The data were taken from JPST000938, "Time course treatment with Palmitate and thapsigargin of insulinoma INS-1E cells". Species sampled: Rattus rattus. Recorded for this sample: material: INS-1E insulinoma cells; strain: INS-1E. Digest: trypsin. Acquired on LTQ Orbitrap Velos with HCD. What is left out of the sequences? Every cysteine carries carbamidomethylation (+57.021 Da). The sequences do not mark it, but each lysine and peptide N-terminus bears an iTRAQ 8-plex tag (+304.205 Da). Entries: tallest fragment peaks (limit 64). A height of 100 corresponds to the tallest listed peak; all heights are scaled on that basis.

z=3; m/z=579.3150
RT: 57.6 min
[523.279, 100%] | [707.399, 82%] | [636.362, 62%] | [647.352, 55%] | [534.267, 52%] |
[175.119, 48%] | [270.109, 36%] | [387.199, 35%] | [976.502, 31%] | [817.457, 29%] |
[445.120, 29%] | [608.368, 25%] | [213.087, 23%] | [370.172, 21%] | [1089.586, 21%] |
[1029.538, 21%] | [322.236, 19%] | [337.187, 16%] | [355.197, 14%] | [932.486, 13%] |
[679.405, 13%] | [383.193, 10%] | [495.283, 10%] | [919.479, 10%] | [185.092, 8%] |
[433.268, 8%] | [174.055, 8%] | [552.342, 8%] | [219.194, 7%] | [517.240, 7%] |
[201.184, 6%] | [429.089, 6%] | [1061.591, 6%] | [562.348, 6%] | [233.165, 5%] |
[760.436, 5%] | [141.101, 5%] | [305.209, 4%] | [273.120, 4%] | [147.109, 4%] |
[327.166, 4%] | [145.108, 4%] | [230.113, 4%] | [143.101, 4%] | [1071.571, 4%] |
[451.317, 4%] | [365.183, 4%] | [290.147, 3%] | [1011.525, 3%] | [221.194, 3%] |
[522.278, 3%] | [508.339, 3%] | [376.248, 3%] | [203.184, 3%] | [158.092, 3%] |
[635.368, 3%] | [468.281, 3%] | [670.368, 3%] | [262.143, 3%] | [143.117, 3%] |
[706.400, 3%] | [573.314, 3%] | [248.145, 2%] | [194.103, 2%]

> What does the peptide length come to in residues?
12 residues.

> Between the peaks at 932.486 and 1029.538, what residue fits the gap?
They sit 97.052 apart, and that matches proline (P) (residue mass 97.053).

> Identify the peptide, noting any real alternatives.
W(+31.99)LAPDGLIFPDR
How sure: fairly high
Competing matches: none in contention

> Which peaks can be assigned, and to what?
175.119 is y(1) | 290.147 is y(2) | 387.199 is y(3) | 194.103 is y(3)^2 | 534.267 is y(4) | 647.352 is y(5) | 760.436 is y(6) | 817.457 is y(7) | 932.486 is y(8) | 1029.538 is y(9) | 523.279 is b(1) | 636.362 is b(2) | 707.399 is b(3) | 919.479 is b(5) | 976.502 is b(6) | 1089.586 is b(7) | 158.092 is y(1)-17 | 273.120 is y(2)-17 | 370.172 is y(3)-17 | 517.240 is y(4)-17 | 1011.525 is y(9)-18 | 1071.571 is b(7)-18 | 495.283 is a(1) | 608.368 is a(2) | 679.405 is a(3) | 1061.591 is a(7) | 573.314 is precursor-18^3 | 185.092 is internal PD-28 | 213.087 is internal PD | 270.109 is internal PDG | 383.193 is internal PDGL | 305.209 is tag ion

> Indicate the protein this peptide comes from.
Protein arginine N-methyltransferase 1 (Prmt1, Q63009, Rattus norvegicus), residues 166 to 177 (not unique: other genes encoding it, 1).